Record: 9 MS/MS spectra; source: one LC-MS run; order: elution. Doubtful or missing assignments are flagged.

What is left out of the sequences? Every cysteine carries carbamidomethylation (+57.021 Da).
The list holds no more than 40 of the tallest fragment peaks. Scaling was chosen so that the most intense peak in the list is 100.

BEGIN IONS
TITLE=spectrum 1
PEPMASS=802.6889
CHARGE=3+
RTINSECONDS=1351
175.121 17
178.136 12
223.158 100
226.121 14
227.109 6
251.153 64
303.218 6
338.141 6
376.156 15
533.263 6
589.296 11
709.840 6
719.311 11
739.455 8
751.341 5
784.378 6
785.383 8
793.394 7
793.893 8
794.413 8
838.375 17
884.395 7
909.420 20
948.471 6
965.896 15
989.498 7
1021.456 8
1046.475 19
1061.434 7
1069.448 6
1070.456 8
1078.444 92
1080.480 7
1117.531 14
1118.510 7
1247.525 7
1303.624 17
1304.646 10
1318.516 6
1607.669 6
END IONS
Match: HIPQYCGSCWAHASTSAMADR (0.90)
Monoisotopic mass: 2405.0100 Da | Precursor error: +14.5 ppm | Share of listed intensity explained: 64% | Taxon: Homo sapiens
Matched peaks: 175.121 (y1), 223.158 (a2), 226.121 (internal-PQ), 251.153 (b2), 751.341 (y7), 838.375 (y8), 909.420 (y9), 965.896 (y17(2+)), 1046.475 (y10), 1069.448 (y19-18(2+)), 1078.444 (y19(2+)), 1117.531 (y11), 1607.669 (y15)

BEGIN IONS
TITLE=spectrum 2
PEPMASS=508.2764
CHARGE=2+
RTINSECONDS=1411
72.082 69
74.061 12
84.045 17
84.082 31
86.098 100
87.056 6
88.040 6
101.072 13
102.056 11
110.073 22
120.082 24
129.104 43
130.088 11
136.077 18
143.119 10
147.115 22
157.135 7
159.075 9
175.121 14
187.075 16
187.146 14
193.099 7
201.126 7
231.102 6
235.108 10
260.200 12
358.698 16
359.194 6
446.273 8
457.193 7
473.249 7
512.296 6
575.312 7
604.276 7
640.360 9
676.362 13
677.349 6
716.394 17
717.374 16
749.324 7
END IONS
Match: DFIQSHLR (0.25); else DFIQSHIR (0.25); else EGLPTEEIK (0.10)
Matched peaks (best match): 84.045 (imm. Q-17), 86.098 (imm. L/I), 88.040 (a1), 101.072 (imm. Q), 110.073 (imm. H), 120.082 (imm. F), 175.121 (y1), 235.108 (a2), 512.296 (y4), 640.360 (y5)

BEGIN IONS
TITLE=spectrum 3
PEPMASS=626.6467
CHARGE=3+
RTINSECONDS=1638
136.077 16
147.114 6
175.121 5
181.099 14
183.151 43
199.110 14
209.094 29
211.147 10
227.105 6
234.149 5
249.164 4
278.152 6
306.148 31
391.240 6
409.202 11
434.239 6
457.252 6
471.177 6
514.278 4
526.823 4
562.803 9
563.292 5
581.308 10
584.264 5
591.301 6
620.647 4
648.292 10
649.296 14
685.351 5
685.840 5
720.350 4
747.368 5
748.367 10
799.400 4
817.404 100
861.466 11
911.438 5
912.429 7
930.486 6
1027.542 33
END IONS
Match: EELHYFVQNHFTSAR (0.45)
Matched peaks: 136.077 (imm. Y), 175.121 (y1), 434.239 (y4), 563.292 (y5-18), 581.308 (y5), 649.296 (b10(2+))

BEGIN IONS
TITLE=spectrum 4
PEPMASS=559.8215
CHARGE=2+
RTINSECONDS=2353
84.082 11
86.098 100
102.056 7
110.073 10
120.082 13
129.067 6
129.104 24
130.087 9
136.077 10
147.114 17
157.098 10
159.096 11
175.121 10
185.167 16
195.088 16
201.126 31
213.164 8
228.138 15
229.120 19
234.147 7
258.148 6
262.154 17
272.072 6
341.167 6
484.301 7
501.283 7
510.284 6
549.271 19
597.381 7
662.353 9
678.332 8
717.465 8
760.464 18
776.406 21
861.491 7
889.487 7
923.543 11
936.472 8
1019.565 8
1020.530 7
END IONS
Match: VGTTYLHLSK (0.99)
Monoisotopic mass: 1117.6132 Da | Precursor error: +13.7 ppm | Share of listed intensity explained: 50% | Taxon: Homo sapiens
Matched peaks: 84.082 (imm. K-17), 86.098 (imm. L/I), 110.073 (imm. H), 129.104 (a2), 130.087 (y1-17), 136.077 (imm. Y), 147.114 (y1), 157.098 (b2), 201.126 (internal-LS), 234.147 (y2), 258.148 (b3), 501.283 (y9-18(2+)), 510.284 (y9(2+)), 597.381 (y5), 861.491 (y7), 1019.565 (y9)

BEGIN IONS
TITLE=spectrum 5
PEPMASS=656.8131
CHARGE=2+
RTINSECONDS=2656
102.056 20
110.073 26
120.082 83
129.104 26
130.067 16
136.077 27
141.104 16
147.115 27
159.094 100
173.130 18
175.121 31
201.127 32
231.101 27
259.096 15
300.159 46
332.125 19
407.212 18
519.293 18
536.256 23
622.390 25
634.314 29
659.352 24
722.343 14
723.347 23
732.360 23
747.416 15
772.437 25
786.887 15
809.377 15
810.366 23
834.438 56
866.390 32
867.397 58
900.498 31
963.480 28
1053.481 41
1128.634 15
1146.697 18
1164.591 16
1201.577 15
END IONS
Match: DSFESLDSLGSR (0.90)
Monoisotopic mass: 1311.5943 Da | Precursor error: +13.2 ppm | Share of listed intensity explained: 25% | Taxon: Homo sapiens
Matched peaks: 102.056 (imm. E), 120.082 (imm. F), 175.121 (y1), 332.125 (b3-18), 519.293 (y5), 634.314 (y6), 834.438 (y8), 963.480 (y9)

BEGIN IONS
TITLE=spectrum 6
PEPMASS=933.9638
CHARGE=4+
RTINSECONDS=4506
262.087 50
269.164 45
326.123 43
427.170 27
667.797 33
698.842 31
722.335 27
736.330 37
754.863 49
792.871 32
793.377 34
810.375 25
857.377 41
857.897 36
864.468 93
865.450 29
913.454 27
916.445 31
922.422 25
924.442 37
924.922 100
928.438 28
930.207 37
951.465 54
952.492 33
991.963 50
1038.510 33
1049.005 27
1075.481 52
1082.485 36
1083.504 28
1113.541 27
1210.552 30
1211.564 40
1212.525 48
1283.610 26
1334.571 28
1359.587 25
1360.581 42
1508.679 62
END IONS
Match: NTVHDQEHIMEHLEGVINKPEAEMSPQELQLH (0.90)
Monoisotopic mass: 3731.7672 Da | Precursor error: +15.8 ppm | Share of listed intensity explained: 38% | Taxon: Homo sapiens
Matched peaks: 269.164 (y2), 667.797 (b11(2+)), 736.330 (b12(2+)), 754.863 (y13(2+)), 792.871 (b13(2+)), 793.377 (b13(2+) isotope), 810.375 (y14-17(2+)), 857.377 (b14(2+)), 864.468 (y7), 991.963 (b17(2+)), 1049.005 (b18(2+)), 1211.564 (y10), 1334.571 (b11), 1508.679 (y13)

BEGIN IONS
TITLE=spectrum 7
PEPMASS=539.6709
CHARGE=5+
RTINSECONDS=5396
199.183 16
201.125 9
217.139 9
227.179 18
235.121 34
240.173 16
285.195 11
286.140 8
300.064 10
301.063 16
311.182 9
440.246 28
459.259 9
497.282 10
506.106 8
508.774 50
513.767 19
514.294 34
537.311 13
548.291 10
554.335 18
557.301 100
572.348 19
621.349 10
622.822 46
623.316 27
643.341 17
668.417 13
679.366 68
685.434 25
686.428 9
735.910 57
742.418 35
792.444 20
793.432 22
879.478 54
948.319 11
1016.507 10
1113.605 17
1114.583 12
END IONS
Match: no reliable match

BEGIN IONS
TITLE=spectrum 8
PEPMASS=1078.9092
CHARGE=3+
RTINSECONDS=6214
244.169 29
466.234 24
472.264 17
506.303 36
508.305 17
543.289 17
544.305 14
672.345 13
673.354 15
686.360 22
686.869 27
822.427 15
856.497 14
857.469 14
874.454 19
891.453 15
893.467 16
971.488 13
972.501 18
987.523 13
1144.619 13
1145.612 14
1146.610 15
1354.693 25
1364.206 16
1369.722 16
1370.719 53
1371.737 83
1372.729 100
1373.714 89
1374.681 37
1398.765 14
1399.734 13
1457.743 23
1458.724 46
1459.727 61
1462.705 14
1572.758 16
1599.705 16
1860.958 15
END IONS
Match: unassigned

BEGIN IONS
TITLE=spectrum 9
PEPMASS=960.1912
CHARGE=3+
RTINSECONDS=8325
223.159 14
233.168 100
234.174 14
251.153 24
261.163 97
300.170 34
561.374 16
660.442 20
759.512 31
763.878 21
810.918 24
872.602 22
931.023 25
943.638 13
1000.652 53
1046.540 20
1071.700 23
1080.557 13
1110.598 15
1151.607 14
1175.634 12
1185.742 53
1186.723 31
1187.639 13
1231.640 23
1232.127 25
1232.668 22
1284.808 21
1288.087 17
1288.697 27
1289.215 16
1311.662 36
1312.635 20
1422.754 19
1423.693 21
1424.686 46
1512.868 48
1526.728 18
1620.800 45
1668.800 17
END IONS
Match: LFLNEDDK[Carbamyl]PHNPMVNAGAIVVTSLIK (0.40)
Matched peaks: 233.168 (a2), 261.163 (b2), 561.374 (y5), 660.442 (y6), 759.512 (y7), 872.602 (y8), 931.023 (y18(2+)), 943.638 (y9), 1000.652 (y10), 1071.700 (y11), 1185.742 (y12), 1187.639 (y22-17(2+)), 1284.808 (y13), 1512.868 (y15)

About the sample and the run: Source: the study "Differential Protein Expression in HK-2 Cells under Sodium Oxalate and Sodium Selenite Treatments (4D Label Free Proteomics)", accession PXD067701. The specimen is from Homo sapiens. Experimental condition: strain: HK-2; material: cells. Digest: trypsin. Instrument used: Q Exactive. Fragmentation used: HCD.